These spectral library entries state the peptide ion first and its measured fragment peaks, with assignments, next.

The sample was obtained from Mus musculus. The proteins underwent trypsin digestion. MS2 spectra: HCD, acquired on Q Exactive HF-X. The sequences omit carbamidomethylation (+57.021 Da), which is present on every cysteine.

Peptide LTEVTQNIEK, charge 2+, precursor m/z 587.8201
mz[101.071]=0.110 [immonium Q],mz[102.055]=0.161 [immonium E],mz[110.072]=0.226,mz[120.081]=0.520,
mz[129.102]=0.663 [y1-18],mz[130.087]=0.114 [y1-17],mz[133.043]=0.284,mz[136.076]=0.185,
mz[142.123]=0.120,mz[147.113]=0.202 [y1],mz[169.134]=0.081,mz[175.119]=0.354,
mz[185.056]=0.208,mz[186.124]=0.256,mz[187.072]=0.147,mz[187.144]=0.502 [a2],
mz[197.129]=0.333 [b2-18],mz[201.124]=0.109,mz[203.102]=0.076,mz[215.139]=0.378 [b2],
mz[230.060]=0.187,mz[231.097]=0.141,mz[232.140]=0.080,mz[240.136]=0.082,
mz[243.134]=0.104,mz[248.070]=0.112,mz[249.124]=0.162,mz[258.145]=0.072 [y2-18],
mz[276.065]=1.000,mz[276.157]=0.086 [y2],mz[306.160]=0.139,mz[326.172]=0.259 [b3-18],
mz[344.180]=0.103 [b3],mz[346.183]=0.125,mz[359.204]=0.077,mz[361.154]=0.106,
mz[389.149]=0.563,mz[417.222]=0.385,mz[490.198]=0.072,mz[500.179]=0.079,
mz[503.284]=0.122 [y4],mz[518.192]=0.400,mz[527.265]=0.073,mz[528.253]=0.133,
mz[545.279]=0.752,mz[570.361]=0.104,mz[578.809]=0.101 [p-18^2],mz[579.272]=0.167,
mz[631.359]=0.089,mz[658.364]=0.949,mz[668.334]=0.077,mz[702.381]=0.088,
mz[731.448]=0.085,mz[732.390]=0.560 [y6],mz[769.393]=0.099,mz[787.406]=0.781,
mz[831.458]=0.392 [y7],mz[860.475]=0.177,mz[888.444]=0.131,mz[900.491]=0.535,
mz[960.501]=0.510 [y8],mz[991.513]=0.325,mz[1015.520]=0.128,mz[1061.550]=0.179 [y9]
Confidence in the match: 0.99

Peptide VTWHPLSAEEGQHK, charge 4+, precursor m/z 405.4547
mz[102.055]=0.529 [immonium E],mz[110.072]=0.950 [immonium H],mz[120.081]=0.126,mz[128.107]=0.356,
mz[129.066]=0.119,mz[129.102]=0.676 [y1-18],mz[130.087]=0.285 [y1-17],mz[136.076]=0.254,
mz[147.113]=0.416 [y1],mz[157.134]=0.229,mz[159.092]=0.221 [immonium W],mz[173.129]=1.000 [a2],
mz[175.120]=0.115,mz[183.150]=0.464 [internal PL-28],mz[185.129]=0.153,mz[187.108]=0.165,
mz[187.145]=0.251,mz[201.124]=0.358 [b2],mz[211.144]=0.229 [internal PL],mz[216.043]=0.144,
mz[224.119]=0.104,mz[235.124]=0.139,mz[260.140]=0.365 [internal TW-28],mz[260.196]=0.100,
mz[266.161]=0.125 [y2-18],mz[284.172]=0.274 [y2],mz[288.135]=0.167 [internal TW],mz[290.645]=0.237 [y5-18^2],
mz[292.698]=0.537,mz[304.169]=0.148,mz[307.120]=0.158,mz[324.146]=0.520 [internal WH],
mz[355.161]=0.159,mz[397.200]=0.129,mz[411.538]=0.167 [y11^3],mz[416.300]=0.105,
mz[421.709]=0.110,mz[425.194]=0.444 [internal TWH],mz[443.208]=0.099 [y8^2],mz[469.252]=0.479 [y4],
mz[470.266]=0.099,mz[486.779]=0.112,mz[501.797]=0.265,mz[507.248]=0.139 [y13^3],
mz[508.785]=0.190,mz[539.269]=0.174 [y10-18^2],mz[548.276]=0.716 [y10^2],mz[575.266]=0.231,
mz[580.285]=0.182 [y5-18],mz[597.282]=0.121,mz[598.294]=0.442 [y5],mz[607.800]=0.302 [y11-18^2],
mz[616.805]=0.310 [y11^2],mz[624.281]=0.123,mz[625.288]=0.283,mz[633.300]=0.286,
mz[635.325]=0.101,mz[674.336]=0.130,mz[696.325]=0.251,mz[709.325]=0.140 [y6-18],
mz[727.337]=0.243 [y6],mz[798.377]=0.146 [y7],mz[885.407]=0.395 [y8],mz[998.494]=0.113 [y9]
Confidence in the match: 0.99